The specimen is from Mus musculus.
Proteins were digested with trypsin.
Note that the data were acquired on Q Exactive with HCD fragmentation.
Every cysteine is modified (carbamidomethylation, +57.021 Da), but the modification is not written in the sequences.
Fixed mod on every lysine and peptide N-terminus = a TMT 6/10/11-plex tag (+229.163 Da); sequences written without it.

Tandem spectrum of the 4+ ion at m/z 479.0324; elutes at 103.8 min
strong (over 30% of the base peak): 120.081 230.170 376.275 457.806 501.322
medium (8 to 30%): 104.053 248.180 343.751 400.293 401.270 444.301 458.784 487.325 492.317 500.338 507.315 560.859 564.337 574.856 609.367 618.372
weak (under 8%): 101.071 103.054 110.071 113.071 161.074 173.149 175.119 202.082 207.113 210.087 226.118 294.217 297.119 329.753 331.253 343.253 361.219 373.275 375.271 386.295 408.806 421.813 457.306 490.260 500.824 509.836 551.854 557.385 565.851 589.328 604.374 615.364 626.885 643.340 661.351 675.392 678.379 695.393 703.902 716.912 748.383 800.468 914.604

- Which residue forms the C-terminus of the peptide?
  Residue: lysine (K).

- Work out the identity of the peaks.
  376.275 = y1 +K, 507.315 = y2 +M, 564.337 = y3 +G, 678.379 = y4 +N, 294.217 = b1 2+ +K, 343.751 = b2 2+ +V, 400.293 = b3 2+ +L, 914.604 = b4 +D, 457.806 = b4 2+, 501.322 = b5 2+ +S, 574.856 = b6 2+ +F, 618.372 = b7 2+ +S, 675.392 = b8 2+ +N, 703.902 = b9 2+ +G, 661.351 = y4-NH3, 748.383 = y5-NH3, 492.317 = b5-H2O 2+, 565.851 = b6-H2O 2+, 609.367 = b7-H2O 2+, 695.393 = b9-NH3 2+, 202.082 = internal SN, 104.053 = imm(M), 120.081 = imm(F), 230.170 = tag ion

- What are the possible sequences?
  KVLDSFSNGMK
Est. probability: 99%

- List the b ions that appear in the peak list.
  b1, b2, b3, b4, b5, b6, b7, b8 and b9.

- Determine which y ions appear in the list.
  y1, y2, y3 and y4.